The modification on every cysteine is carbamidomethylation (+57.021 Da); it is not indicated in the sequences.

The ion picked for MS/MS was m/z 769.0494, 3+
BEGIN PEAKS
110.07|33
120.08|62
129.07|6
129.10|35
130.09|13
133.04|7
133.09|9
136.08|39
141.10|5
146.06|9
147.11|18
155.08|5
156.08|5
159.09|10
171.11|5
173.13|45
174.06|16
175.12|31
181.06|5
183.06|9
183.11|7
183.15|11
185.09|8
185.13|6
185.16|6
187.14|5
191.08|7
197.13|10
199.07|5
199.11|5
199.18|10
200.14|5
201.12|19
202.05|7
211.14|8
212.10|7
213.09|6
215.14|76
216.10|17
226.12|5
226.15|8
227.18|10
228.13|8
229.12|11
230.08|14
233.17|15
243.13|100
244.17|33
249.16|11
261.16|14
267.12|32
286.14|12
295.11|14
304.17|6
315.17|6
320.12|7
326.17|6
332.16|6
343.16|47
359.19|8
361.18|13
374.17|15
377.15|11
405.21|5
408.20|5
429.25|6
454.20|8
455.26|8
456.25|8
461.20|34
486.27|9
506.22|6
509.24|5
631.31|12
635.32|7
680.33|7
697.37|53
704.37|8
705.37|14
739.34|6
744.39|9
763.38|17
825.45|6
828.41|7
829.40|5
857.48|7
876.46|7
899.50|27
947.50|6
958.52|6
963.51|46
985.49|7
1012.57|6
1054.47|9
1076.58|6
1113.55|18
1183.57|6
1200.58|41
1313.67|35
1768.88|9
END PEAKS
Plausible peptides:
  LEMYINDILSGACKPNNQPK | near certain, 99%
Modifications: only the fixed ones
Precursor error: +0.9 ppm
Share of listed intensity explained: 44%
Interpreted peaks: 129.10 is y1-H2O+; 130.09 is y1-NH3+; 133.04 is Imm-C(cam); 136.08 is Imm-Y; 147.11 is y1+; 215.14 is a2+; 216.10 is int. SGA; 226.15 is y2-H2O+; 243.13 is b2+; 244.17 is y2+; 343.16 is int. IND; 374.17 is b3+; 408.20 is int. MYI; 454.20 is int. PNNQ; 486.27 is y4+; 506.22 is int. YIND; 680.33 is y6-NH3+; 697.37 is y6+; 705.37 is y13-NH3++; 763.38 is precursor-NH3+++; 825.45 is y7+; 828.41 is y15++; 985.49 is y8+; 1113.55 is y10+; 1183.57 is y11-NH3+; 1200.58 is y11+; 1313.67 is y12+; 1768.88 is y16+

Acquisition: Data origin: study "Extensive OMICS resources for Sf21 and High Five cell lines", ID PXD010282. Species in the dataset: Spodoptera frugiperda and Trichoplusia ni. Recorded for this sample: strain: Sf21; material: cells; extract: tryptic peptides, high pH reversed-phase prefractionated; method: MaxQuant Andromeda peak list, HCD FTMS. Digestion protease: trypsin. Fragments with a clear isotope pattern were recalculated as singly charged ions.